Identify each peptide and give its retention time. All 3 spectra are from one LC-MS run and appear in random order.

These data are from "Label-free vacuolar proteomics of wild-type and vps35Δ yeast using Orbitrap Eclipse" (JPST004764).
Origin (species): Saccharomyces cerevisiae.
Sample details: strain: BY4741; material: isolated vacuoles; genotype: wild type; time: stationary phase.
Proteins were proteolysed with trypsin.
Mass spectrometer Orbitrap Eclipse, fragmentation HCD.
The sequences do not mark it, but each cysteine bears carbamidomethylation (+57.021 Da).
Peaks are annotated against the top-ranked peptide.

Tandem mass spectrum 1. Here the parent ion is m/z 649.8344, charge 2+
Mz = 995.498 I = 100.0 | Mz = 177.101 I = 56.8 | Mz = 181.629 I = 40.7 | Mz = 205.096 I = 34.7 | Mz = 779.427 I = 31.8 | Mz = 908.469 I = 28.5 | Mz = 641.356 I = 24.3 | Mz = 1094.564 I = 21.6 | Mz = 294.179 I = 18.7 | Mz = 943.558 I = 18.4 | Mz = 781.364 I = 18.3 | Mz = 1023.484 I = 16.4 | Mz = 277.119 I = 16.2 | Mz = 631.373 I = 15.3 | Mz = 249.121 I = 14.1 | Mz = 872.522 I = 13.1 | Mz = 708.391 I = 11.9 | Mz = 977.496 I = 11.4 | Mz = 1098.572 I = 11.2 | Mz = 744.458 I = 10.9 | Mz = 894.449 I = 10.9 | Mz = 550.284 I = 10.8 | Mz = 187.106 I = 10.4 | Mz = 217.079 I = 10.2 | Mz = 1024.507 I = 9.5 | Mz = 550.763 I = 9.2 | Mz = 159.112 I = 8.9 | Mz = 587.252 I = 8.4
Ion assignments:
y2+ 294.18
y6+ 708.39
y7+ 779.43
y8+ 908.47
y9+ 995.50
y10+ 1094.56
b2+ 205.10
y9-H2O+ 977.50
a2+ 177.10
internal-VS-CO 159.11
internal-VS 187.11
internal-SE 217.08
Sequence: GFVSEAETALFK [99%]
Eluted at 54.7 min

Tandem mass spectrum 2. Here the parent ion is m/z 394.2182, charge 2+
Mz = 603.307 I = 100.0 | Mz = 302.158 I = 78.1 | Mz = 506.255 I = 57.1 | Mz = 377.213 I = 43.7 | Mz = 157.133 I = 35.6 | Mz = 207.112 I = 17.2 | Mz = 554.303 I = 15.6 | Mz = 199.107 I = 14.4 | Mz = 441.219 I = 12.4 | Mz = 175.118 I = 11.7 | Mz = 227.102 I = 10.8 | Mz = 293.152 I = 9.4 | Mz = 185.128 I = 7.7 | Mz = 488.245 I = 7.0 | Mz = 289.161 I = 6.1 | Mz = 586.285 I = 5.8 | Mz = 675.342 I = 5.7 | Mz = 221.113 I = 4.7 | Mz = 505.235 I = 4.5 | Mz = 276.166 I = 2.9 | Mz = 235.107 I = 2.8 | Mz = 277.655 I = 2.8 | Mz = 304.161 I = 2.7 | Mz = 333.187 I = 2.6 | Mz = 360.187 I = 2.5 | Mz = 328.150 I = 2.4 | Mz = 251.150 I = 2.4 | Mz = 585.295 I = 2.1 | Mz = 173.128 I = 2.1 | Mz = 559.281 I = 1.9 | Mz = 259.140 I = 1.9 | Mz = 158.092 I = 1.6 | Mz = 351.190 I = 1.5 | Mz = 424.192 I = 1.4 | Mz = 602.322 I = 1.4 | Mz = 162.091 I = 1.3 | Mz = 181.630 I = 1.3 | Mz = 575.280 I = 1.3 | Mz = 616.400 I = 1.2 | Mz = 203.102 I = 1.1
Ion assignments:
y1+ 175.12
y2+ 276.17
y3+ 377.21
y4+ 506.26
y5+ 603.31
y5++ 302.16
b2+ 185.13
y1-NH3+ 158.09
y2-NH3+ 259.14
y3-NH3+ 360.19
y4-H2O+ 488.25
y5-H2O+ 585.30
y5-NH3+ 586.29
y5-H2O++ 293.15
a2+ 157.13
internal-PE-CO 199.11
internal-TT 203.10
internal-PE 227.10
internal-PET 328.15
Sequence: ALPETTR [99%]
Eluted at 9.6 min

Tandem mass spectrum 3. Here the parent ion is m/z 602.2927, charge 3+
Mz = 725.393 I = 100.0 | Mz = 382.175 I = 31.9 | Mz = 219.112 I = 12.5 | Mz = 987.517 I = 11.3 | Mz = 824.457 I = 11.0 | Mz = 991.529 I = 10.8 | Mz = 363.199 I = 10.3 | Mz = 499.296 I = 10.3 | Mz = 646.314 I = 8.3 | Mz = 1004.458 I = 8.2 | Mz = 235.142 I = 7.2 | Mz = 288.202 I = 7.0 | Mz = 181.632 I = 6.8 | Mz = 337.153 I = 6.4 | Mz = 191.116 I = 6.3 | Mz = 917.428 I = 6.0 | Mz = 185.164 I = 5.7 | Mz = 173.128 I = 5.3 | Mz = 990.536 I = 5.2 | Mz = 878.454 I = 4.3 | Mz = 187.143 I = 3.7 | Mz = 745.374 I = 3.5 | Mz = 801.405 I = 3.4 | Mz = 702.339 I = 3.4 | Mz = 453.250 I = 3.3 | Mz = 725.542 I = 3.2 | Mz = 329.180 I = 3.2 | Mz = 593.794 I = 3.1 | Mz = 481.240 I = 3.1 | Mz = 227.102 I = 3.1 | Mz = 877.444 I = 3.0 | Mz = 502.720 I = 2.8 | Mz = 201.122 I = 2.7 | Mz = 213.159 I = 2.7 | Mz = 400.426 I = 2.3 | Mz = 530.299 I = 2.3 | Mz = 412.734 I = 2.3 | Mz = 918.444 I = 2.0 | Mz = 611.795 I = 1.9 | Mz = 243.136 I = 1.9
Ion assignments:
y2+ 288.20
y5+ 646.31
y6+ 745.37
y8+ 917.43
y9+ 1004.46
b2+ 201.12
b3+ 329.18
b6+ 702.34
b7+ 801.41
a2+ 173.13
Sequence: TVQPEFVSGDVNEDIR [99%]
Eluted at 39.9 min